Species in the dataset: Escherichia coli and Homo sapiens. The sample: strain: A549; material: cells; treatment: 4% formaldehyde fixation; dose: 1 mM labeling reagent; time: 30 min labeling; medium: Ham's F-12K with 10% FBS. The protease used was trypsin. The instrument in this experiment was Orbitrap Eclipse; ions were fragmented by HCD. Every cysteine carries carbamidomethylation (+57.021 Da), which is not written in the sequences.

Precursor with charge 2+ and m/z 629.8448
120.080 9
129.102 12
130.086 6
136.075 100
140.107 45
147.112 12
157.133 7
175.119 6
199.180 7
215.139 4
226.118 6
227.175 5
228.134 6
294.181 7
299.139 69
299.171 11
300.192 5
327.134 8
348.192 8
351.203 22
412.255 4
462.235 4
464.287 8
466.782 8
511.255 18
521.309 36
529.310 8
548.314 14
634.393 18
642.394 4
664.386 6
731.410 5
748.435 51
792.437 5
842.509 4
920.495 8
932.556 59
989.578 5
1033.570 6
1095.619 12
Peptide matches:
- YYK[Propionyl]NIGLGFK, 0.90
Modifications: propionylation on K3
Formula: C62H91N13O15
Theoretical neutral mass: 1257.6758 Da
Bonds covered: 9 of 9
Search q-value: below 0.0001
Source protein: Small ribosomal subunit protein uS17 (RPS11, P62280)
Location: 36-45
Protein's organism: Homo sapiens
Order not shown by the fragments: none
Assigned peaks: imm. F = 120.080, y1-H2O = 129.102, y1-NH3 = 130.086, imm. Y = 136.075, y1 = 147.112, int NI = 228.134, y2 = 294.181, a2 = 299.139, int K[Propionyl]N = 299.171, b2 = 327.134, int YK[Propionyl] = 348.192, y3 = 351.203, int K[Propionyl]NI = 412.255, int YK[Propionyl]N = 462.235, y4 = 464.287, y8++ = 466.782, b3 = 511.255, y5 = 521.309, y9++ = 548.314, y6 = 634.393, y7-NH3 = 731.410, y7 = 748.435, y8 = 932.556, y9 = 1095.619